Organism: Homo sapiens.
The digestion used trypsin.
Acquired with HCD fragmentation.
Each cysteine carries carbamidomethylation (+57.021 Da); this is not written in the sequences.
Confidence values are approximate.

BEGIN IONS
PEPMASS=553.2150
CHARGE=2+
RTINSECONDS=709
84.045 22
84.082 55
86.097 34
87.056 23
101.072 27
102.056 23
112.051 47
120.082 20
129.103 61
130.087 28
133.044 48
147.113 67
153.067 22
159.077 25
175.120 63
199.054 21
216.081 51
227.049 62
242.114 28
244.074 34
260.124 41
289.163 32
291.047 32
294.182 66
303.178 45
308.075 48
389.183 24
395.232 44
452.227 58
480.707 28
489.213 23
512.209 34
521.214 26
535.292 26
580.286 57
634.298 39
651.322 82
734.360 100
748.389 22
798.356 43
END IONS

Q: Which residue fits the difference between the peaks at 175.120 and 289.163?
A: The step is 114.043; asparagine (N) has residue mass 114.043 and matches it.

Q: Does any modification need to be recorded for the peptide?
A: Yes, as follows: oxidation on M2 and oxidation on M3.

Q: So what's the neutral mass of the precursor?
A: Multiplying (m/z − 1.00728) by 2 gives a neutral mass of 1104.415 Da.

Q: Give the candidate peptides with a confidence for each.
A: CM(ox)M(ox)AQYNR
Confidence: 99%

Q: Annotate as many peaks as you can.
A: 734.360 -> y6-CH4SO, 651.322 -> y5, 175.120 -> y1, 452.227 -> y3, 580.286 -> y4, 308.075 -> b2, 133.044 -> a1, 798.356 -> y6, 634.298 -> y5-NH3, 244.074 -> b2-CH4SO, 289.163 -> y2, 101.072 -> immonium Q, 521.214 -> parent-CH4SO++, 87.056 -> immonium N, 84.045 -> immonium Q-NH3

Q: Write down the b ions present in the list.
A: b2.

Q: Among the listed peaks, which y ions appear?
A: y1, y2, y3, y4, y5 and y6.

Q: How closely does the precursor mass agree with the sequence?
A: The m/z should be 553.2148 in theory, so the error is +0.3 ppm.